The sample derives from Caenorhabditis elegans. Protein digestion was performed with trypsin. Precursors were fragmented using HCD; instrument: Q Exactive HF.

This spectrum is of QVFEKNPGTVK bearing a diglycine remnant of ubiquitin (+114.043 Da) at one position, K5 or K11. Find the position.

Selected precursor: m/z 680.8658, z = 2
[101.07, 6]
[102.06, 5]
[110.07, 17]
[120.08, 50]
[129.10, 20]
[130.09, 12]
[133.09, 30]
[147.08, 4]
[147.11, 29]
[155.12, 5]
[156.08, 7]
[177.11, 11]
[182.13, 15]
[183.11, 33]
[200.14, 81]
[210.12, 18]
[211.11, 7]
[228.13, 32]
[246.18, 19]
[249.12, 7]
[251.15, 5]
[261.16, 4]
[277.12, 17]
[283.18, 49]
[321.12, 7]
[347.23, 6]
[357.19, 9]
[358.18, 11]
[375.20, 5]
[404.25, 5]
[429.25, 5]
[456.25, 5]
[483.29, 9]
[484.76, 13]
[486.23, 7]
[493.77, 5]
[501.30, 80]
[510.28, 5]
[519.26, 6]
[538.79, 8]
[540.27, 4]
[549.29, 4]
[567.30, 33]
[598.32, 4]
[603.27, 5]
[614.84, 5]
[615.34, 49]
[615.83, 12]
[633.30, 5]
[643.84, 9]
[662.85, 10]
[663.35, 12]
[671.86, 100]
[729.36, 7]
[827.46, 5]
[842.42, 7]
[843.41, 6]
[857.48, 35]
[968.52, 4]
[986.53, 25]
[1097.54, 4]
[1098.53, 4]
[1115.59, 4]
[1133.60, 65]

Checked against y1 at 147.11, y2 at 246.18 and y5 at 501.30: K5 fits, no fit for K11. The modification is placed on K5, which gives QVFEK(+114.04)NPGTVK.

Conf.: near certain, 99%
Fragment assignments: 147.11 = y1, 246.18 = y2, 347.23 = y3, 404.25 = y4, 501.30 = y5, 615.34 = y6, 857.48 = y7, 429.25 = y7++, 986.53 = y8, 493.77 = y8++, 1133.60 = y9, 567.30 = y9++, 228.13 = b2, 375.20 = b3, 129.10 = y1-H2O, 130.09 = y1-NH3, 483.29 = y5-H2O, 598.32 = y6-NH3, 968.52 = y8-H2O, 484.76 = y8-H2O++, 1115.59 = y9-H2O, 210.12 = b2-H2O, 211.11 = b2-NH3, 357.19 = b3-H2O, 358.18 = b3-NH3, 486.23 = b4-H2O, 729.36 = b5-NH3, 842.42 = b6-H2O, 843.41 = b6-NH3, 1097.54 = b9-H2O, 1098.53 = b9-NH3, 101.07 = a1, 200.14 = a2, 671.86 = p-H2O++, 249.12 = int(FE-CO), 277.12 = int(FE), 519.26 = int(FEK(+114.04)), 633.30 = int(FEK(+114.04)N), 102.06 = E immonium, 120.08 = F immonium